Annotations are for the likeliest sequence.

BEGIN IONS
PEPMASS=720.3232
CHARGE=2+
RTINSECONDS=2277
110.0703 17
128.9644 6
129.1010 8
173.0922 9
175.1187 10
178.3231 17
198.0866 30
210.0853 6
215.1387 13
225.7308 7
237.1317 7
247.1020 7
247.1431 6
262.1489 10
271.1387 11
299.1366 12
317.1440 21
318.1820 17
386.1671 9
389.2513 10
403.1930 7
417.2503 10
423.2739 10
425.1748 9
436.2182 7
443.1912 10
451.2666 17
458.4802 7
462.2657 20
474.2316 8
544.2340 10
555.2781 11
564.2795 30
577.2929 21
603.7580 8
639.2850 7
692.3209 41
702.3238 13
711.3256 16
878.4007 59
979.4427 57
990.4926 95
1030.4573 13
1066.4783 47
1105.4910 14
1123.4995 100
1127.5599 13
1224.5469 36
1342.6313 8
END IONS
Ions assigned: {"175.1187": "y1 +R", "262.1489": "y2 +S", "462.2657": "y4 +SI", "577.2929": "y5 +D", "692.3209": "y6 +D", "878.4007": "y7 +W", "979.4427": "y8 +T", "1066.4783": "y9 +S", "1123.4995": "y10 +G", "1224.5469": "y11 +T", "317.1440": "b4", "1105.4910": "y10-18", "639.2850": "y12-18^2", "198.0866": "b3-18", "299.1366": "b4-18", "443.1912": "b6-18", "544.2340": "b7-18", "173.0922": "int. AT"}
Interpretation: GSATGSTWDDSISR (0.99)
Formula: C58H90N18O25
Precursor error: -0.4 ppm
Cleavages seen: 10 of 13
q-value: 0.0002
Measured neutral mass: 1438.632 Da
Order taken from the database: G1-A3, S11-I12

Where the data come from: The study covers Yarrowia lipolytica and Rhodotorula toruloides. The sample: strain: IFO0880; material: cells; method: label-free data-dependent acquisition, Orbitrap Fusion Lumos. Proteins were proteolysed with trypsin. Note that fragmentation was by HCD.